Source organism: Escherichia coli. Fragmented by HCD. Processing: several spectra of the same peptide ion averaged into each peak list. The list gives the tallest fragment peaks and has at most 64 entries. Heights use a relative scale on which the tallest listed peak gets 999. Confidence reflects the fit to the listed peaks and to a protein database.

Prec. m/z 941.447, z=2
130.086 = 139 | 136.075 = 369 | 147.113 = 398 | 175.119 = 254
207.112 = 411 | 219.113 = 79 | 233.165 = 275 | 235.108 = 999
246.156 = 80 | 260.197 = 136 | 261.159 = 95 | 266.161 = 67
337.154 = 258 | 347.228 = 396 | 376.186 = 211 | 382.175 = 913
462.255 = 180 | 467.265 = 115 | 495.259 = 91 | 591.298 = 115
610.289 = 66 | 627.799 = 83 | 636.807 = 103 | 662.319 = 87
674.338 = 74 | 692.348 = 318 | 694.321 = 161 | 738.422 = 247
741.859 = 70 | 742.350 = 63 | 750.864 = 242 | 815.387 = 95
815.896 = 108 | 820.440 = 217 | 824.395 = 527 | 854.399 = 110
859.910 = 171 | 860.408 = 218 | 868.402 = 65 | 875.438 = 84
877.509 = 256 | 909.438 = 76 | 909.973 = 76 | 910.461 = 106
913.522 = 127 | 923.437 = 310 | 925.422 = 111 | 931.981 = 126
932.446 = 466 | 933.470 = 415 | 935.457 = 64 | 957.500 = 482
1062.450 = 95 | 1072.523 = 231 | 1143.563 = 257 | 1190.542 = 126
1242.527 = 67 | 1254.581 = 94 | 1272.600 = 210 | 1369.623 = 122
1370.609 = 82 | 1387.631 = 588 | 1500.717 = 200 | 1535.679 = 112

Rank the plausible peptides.
YAFIDEADHKTEDSLK 0.99

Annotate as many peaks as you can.
235.108: b2 | 382.175: b3 | 1387.631: y12 | 824.395: y14++ | 957.500: y8 | 932.446: p-H2O++ | 207.112: a2 | 147.113: y1 | 347.228: y3 | 136.075: imm Y | 692.348: y6 | 233.165: FI-CO internal | 1143.563: y10 | 750.864: y13++ | 1072.523: y9 | 860.408: y15++ isotope | 820.440: y7 | 376.186: FID internal | 1272.600: y11 | 1500.717: y13 | 462.255: y4 | 859.910: y15++ | 694.321: y12++ | 130.086: y1-NH3 | 260.197: y2 | 1190.542: b10 | 1369.623: y12-H2O | 467.265: a4 | 591.298: y5 | 1535.679: b13 | 815.896: y14-H2O++ isotope | 636.807: y11++ | 815.387: y14-H2O++ | 1062.450: b9 | 261.159: FI internal | 495.259: b4 | 627.799: y11-H2O++ | 1370.609: y12-NH3 | 219.113: AF internal | 674.338: y6-H2O | 741.859: y13-H2O++ | 266.161: HK internal | 610.289: b5 | 868.402: b15++ | 742.350: y13-NH3++

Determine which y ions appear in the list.
y1, y2, y3, y4, y5, y6, y7, y8, y9, y10, y11, y12, y13, y14 and y15.

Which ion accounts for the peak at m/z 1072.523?
The signal at m/z 1072.523 is annotated y9: the last 9 residues (DHKTEDSLK), charge 1+.

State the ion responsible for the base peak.
It is b2 at m/z 235.108: the first 2 residues (YA), charge 1+.

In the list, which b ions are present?
b2, b3, b4, b5, b9, b10, b13 and b15.